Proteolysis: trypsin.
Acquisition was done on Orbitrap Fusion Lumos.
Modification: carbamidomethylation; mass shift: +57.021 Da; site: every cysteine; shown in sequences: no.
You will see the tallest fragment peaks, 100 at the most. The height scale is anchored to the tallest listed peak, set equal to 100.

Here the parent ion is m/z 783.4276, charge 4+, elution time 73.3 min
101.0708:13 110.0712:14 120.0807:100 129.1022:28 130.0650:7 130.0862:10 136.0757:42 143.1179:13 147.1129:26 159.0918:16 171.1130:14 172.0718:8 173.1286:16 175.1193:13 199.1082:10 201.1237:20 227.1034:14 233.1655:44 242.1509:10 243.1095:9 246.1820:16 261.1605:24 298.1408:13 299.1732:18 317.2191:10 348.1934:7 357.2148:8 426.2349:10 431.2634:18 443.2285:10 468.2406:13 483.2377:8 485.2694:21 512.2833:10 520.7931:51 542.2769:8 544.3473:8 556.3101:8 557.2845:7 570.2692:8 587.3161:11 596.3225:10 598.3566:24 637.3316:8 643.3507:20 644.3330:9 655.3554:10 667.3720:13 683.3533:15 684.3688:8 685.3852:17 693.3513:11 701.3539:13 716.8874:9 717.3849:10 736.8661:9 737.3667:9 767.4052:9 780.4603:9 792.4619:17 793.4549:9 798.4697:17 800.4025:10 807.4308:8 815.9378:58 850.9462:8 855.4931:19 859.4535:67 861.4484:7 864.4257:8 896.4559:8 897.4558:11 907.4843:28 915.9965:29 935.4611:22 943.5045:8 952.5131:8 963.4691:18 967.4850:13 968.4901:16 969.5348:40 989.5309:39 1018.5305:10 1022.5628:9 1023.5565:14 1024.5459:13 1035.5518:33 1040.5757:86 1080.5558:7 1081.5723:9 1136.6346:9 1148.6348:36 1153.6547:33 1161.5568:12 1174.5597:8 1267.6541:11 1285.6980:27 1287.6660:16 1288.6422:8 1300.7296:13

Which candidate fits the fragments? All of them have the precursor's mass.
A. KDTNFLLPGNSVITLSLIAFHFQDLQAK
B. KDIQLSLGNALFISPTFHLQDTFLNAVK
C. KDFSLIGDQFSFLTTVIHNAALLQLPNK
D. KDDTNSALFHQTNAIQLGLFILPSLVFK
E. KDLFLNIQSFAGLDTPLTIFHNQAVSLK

B, i.e. KDIQLSLGNALFISPTFHLQDTFLNAVK.

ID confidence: 0.99
Annotation:
* 120.0807 = imm F
* 1040.5757 = b(10)
* 859.4535 = y(15)(2+)
* 815.9378 = y(14)(2+)
* 520.7931 = b(10)(2+)
* 233.1655 = int. LF-28
* 969.5348 = b(9)
* 989.5309 = y(17)(2+)
* 1148.6348 = y(10)
* 1035.5518 = y(9)
* 1153.6547 = b(11)
* 915.9965 = y(16)(2+)
* 907.4843 = y(8)
* 129.1022 = y(1)-18
* 1285.6980 = y(11)
* 147.1129 = y(1)
* 598.3566 = b(5)
* 261.1605 = int. LF
* 485.2694 = b(4)
* 201.1237 = int. LS
* 643.3507 = y(11)(2+)
* 855.4931 = b(8)
* 299.1732 = int. NAL
* 431.2634 = y(4)
* 792.4619 = y(7)
* 685.3852 = b(6)
* 798.4697 = b(7)
* 246.1820 = y(2)
* 173.1286 = int. LS-28
* 171.1130 = int. LG
* 110.0712 = imm H
* 227.1034 = b(2)-17
* 1023.5565 = b(10)-17
* 143.1179 = int. LG-28
* 468.2406 = b(4)-17
* 667.3720 = b(6)-18
* 1300.7296 = b(12)
* 101.0708 = imm Q
* 717.3849 = y(12)(2+) M+1
* 1018.5305 = y(9)-17
* 512.2833 = b(10)-17(2+)
* 317.2191 = y(3)
* 130.0862 = y(1)-17
* 596.3225 = int. PTFHL
* 242.1509 = int. IQ
* 199.1082 = int. PT
* 1136.6346 = b(11)-17
* 1081.5723 = y(19)(2+)
* 780.4603 = b(7)-18
* 767.4052 = y(13)(2+)
* 1022.5628 = b(10)-18
* 716.8874 = y(12)(2+)
* 243.1095 = int. GNA
* 807.4308 = y(14)-17(2+)
* 952.5131 = b(9)-17
* 172.0718 = int. GN
* 483.2377 = int. PTFH
* 544.3473 = y(5)
* 850.9462 = y(15)-17(2+)
* 357.2148 = b(3)
* 348.1934 = int. FIS